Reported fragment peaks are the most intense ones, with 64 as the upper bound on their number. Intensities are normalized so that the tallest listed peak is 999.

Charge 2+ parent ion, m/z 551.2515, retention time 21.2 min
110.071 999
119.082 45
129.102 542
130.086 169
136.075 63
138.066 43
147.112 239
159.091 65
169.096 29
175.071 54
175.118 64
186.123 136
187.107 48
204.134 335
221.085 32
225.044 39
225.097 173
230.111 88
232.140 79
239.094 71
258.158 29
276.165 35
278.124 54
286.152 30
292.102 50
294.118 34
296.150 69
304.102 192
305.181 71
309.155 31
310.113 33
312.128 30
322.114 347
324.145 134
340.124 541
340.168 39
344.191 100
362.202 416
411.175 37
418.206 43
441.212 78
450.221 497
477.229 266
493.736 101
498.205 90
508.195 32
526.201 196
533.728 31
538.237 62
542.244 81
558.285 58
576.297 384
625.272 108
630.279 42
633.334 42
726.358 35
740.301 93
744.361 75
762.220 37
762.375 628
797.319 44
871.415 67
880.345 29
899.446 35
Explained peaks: [(147.112, "y1"), (204.134, "y2"), (305.181, "y3"), (362.202, "y4"), (477.229, "y5"), (576.297, "y6"), (762.375, "y7"), (450.221, "y8^2"), (493.736, "y9^2"), (340.124, "b3"), (526.201, "b4"), (625.272, "b5"), (740.301, "b6"), (797.319, "b7"), (129.102, "y1-H2O"), (130.086, "y1-NH3"), (186.123, "y2-H2O"), (187.107, "y2-NH3"), (344.191, "y4-H2O"), (230.111, "y5-H2O^2"), (558.285, "y6-H2O"), (744.361, "y7-H2O"), (441.212, "y8-H2O^2"), (322.114, "b3-H2O"), (508.195, "b4-H2O"), (175.071, "a2"), (312.128, "a3"), (498.205, "a4"), (542.244, "precursor-H2O^2"), (225.097, "int(SH)"), (258.158, "int(WV-CO)"), (286.152, "int(WV)"), (296.150, "int(HW-CO)"), (324.145, "int(HW)"), (411.175, "int(SHW)"), (538.237, "int(HWVD)"), (110.071, "Imm-H"), (159.091, "Imm-W")]
Likeliest peptide: DSHWVDGTGK, very high, 99%
PTMs: none; Molecular formula: C47H68N14O17; Monoisotopic mass: 1100.4887 Da; Precursor mass error: -0.2 ppm; Matched intensity: 85%; Cleavages seen: 9 of 9; Precursor neutral mass: 1100.488 Da; Residues whose order the peaks leave open: none

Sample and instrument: Digestion enzyme: trypsin. Measured on Q Exactive HF.